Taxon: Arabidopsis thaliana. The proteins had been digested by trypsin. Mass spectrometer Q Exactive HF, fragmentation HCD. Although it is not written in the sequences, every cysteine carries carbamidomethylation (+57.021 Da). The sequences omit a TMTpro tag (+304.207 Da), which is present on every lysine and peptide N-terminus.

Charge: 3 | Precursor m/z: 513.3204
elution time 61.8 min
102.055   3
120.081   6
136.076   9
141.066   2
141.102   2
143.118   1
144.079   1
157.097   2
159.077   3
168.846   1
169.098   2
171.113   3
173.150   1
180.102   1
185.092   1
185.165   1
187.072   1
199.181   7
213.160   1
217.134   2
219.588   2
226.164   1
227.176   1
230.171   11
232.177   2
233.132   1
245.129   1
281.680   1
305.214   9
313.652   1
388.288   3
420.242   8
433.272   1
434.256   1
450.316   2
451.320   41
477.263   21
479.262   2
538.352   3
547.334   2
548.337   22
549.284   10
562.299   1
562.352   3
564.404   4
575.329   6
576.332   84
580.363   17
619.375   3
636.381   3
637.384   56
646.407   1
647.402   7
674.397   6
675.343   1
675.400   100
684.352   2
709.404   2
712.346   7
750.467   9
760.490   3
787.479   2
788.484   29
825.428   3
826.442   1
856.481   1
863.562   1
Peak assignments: 451.320 -> y1 | 226.164 -> y1^2 | 580.363 -> y2 | 637.384 -> y3 | 750.467 -> y4 | 420.242 -> b1 | 477.263 -> b2 | 576.332 -> b3 | 675.400 -> b4 | 788.484 -> b5 | 562.352 -> y2-H2O | 281.680 -> y2-H2O^2 | 619.375 -> y3-H2O | 548.337 -> a3 | 647.402 -> a4 | 760.490 -> a5 | 143.118 -> internal IG-CO | 157.097 -> internal GV | 159.077 -> internal GE-CO | 171.113 -> internal IG | 185.165 -> internal VL-CO | 187.072 -> internal GE | 199.181 -> internal LI-CO | 213.160 -> internal VL | 227.176 -> internal LI | 102.055 -> immonium E | 305.214 -> tag ion
Best hit: DGVVLIGEK
Reliability: confident
Formula: C57[13C]14H122N12[15N]4O20; Explained intensity: 79%; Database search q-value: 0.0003; Protein: Proteasome subunit alpha type-4-A (PAC1, O81148); Position in protein: 41-49; Measured neutral mass: 1536.939 Da; Order not fixed by the main ion series: none